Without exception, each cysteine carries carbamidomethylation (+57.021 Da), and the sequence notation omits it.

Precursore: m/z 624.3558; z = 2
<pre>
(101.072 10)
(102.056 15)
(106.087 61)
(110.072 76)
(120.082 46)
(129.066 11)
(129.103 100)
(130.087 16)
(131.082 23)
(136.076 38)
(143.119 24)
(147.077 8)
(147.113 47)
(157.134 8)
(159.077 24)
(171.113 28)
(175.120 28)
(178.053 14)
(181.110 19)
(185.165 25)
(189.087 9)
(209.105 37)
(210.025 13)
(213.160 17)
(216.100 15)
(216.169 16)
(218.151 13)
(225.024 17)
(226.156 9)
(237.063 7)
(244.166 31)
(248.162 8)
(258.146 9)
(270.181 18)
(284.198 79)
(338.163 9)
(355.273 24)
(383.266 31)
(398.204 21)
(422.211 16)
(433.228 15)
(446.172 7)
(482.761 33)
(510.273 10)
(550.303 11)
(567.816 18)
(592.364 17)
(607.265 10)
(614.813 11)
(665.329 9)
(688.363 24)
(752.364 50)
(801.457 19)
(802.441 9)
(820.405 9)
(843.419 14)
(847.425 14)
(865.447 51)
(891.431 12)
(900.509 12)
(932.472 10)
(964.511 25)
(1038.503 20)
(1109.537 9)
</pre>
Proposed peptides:
1. LGIVISDKM[Oxidation]QK, 0.99
Chemical formula: C54H98N14O17S; Calculated mass: 1246.6955 Da; Precursor mass error: +1.2 ppm; Cleavages seen: 9 of 10; Species: Ectocarpus siliculosus; Observed mass: 1246.697 Da; Residues whose order the peaks leave open: M9-Q10
Peak annotations:
ion	m/z
immonium Q	101.072
y1-18	129.103
y1-17	130.087
a2	143.119
y1	147.113
b2	171.113
y2-17	258.146
internal-GIV	270.181
b3	284.198
a4	355.273
b4	383.266
y3	422.211
y7^2	433.228
y8^2	482.761
y4	550.303
y10^2	567.816
y5	665.329
y6-64	688.363
y6	752.364
y7	865.447
y8	964.511

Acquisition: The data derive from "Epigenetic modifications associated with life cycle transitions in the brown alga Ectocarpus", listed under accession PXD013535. The specimen is from Ectocarpus siliculosus. Sample conditions: strain: Ec32; material: histones from isolated nuclei; extract: acid-extracted histones, SDS-PAGE gel band, protease digest. The proteins underwent trypsin digestion. Setup: Q Exactive HF-X, HCD.